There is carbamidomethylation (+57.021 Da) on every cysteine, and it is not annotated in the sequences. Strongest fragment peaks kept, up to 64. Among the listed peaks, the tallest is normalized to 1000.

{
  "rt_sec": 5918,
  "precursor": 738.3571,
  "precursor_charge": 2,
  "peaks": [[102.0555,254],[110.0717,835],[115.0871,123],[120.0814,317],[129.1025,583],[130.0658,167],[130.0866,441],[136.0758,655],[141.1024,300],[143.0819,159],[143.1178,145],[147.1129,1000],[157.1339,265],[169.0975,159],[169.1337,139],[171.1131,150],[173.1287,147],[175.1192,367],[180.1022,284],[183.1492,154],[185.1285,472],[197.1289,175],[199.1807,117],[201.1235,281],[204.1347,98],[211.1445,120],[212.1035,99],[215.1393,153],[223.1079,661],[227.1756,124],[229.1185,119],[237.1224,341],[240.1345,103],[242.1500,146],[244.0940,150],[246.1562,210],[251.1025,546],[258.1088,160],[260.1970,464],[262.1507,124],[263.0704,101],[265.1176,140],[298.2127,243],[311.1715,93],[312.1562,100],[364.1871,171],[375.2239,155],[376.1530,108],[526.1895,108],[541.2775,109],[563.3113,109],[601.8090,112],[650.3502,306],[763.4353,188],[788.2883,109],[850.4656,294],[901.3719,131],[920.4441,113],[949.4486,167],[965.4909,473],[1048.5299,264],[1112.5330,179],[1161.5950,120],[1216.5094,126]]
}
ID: SYLM(+15.99)DSLSTSLSR, 99%
Theoretical neutral mass: 1474.6974 Da
Error: +1.5 ppm
Backbone bonds with an ion: 9 of 12
Protein's organism: Caenorhabditis elegans
Order not fixed by the main ion series: S1-Y2, T9-L11
Labelled peaks: [(136.0758, "Imm-Y"), (175.1192, "y1+"), (223.1079, "a2+"), (251.1025, "b2+"), (262.1507, "y2+"), (364.1871, "b3+"), (376.1530, "int. LM(+15.99)D"), (563.3113, "y5+"), (650.3502, "y6+"), (763.4353, "y7+"), (850.4656, "y8+"), (965.4909, "y9+"), (1048.5299, "y10-CH4SO+"), (1112.5330, "y10+")]

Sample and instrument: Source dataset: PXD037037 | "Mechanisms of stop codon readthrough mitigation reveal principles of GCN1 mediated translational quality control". Species listed for the study: Caenorhabditis elegans and Homo sapiens. The proteins were cleaved with trypsin. Measured on Q Exactive HF (HCD).